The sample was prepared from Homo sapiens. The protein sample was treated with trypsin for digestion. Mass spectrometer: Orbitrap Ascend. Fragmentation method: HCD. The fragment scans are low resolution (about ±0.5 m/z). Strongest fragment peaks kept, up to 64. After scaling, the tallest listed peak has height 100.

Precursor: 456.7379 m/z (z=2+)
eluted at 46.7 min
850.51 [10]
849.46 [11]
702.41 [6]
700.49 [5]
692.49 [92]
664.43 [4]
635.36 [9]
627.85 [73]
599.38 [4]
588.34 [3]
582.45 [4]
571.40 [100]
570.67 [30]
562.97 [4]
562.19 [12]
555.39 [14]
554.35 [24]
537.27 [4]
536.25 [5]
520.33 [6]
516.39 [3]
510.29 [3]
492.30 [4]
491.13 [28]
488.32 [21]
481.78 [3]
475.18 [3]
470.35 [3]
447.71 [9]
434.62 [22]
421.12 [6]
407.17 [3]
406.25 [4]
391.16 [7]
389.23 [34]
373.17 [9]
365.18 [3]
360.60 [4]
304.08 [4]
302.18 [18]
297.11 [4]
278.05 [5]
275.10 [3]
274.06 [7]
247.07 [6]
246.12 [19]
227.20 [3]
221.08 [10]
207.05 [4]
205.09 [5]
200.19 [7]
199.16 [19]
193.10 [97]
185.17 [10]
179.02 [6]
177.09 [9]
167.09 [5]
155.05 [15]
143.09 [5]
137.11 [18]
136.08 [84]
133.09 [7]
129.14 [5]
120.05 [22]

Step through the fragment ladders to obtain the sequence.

The precursor has m/z 456.7379 and charge 2+, which gives a neutral mass of 911.461 Da.

Start at 19.018 (water plus a proton) and follow the y series from the C-terminus:
y(n) 155.05: +136.03 = a gap of unknown composition
y(n) 302.18: +147.13 = F
y(n) 389.23: +87.05 = S
y(n) 488.32: +99.09 = V
y(n) 635.36: +147.04 = F
y(n) 692.49: +57.13 = G
Gap between the last y ion and the whole peptide (MH+): 219.98 = a gap that may be G + Y (this step gives no order)

b ions in order from the N-terminus, measured from a proton (1.007):
b2 221.08: +220.07 = a gap that may be G + Y (this step gives no order)
b3 278.05: +56.97 = G

Partial sequence: <gap 220.07>GFVSF<gap 136.03>.

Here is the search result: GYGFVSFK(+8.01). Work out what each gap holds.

GY weighs 220.085, for the gap of 220.07.
K(+8.01) weighs 136.109, for the gap of 136.03.
Total: 911.463 Da calculated, 911.461 Da from the precursor.

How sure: confident, 99%
Peak identities: 120.05 (F immonium); 136.08 (Y immonium); 155.05 (y1); 193.10 (a2); 221.08 (b2); 278.05 (b3); 302.18 (y2); 389.23 (y3); 447.71 (parent-H2O 2+); 470.35 (y4-H2O); 488.32 (y4); 635.36 (y5); 692.49 (y6)